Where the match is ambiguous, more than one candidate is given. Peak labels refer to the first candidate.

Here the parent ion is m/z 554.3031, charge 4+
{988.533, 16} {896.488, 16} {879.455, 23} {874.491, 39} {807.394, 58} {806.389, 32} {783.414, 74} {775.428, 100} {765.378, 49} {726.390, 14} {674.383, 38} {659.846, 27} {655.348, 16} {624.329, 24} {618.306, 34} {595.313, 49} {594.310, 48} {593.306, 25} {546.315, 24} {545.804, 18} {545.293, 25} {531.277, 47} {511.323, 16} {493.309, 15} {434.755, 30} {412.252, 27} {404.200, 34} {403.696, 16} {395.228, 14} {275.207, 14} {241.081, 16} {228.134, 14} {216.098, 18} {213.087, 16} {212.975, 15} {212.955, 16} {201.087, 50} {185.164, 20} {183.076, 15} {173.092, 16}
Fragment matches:
| m/z | ion |
|---|---|
| 275.207 | y2 +KK |
| 674.383 | y6 |
| 775.428 | y7 +T |
| 874.491 | y8 +V |
| 988.533 | y9 +N |
| 545.293 | y10++ +T |
| 624.329 | y12++ +GT |
| 659.846 | y13++ +A |
| 726.390 | b7 |
| 783.414 | b8 +G |
| 896.488 | b9 +I |
Peptide: AGIAHLYGIAGTTNVTGDQVKK
Confidence: fairly confident
Also possible: none in contention
Modified residues: none | Monoisotopic mass: 2213.1804 Da | Mass error: +1.3 ppm | Measured neutral mass: 2213.183 Da | Residues whose order the peaks leave open: A1-Y7, G11-T12, G17-V20

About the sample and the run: Sample organism: Bos taurus. Sample details: strain: German Holstein; material: kidney cortex and medulla; medium: total mixed ration, 15% crude protein. Peptides were produced with trypsin as the protease. For these measurements the instrument was Q Exactive HF.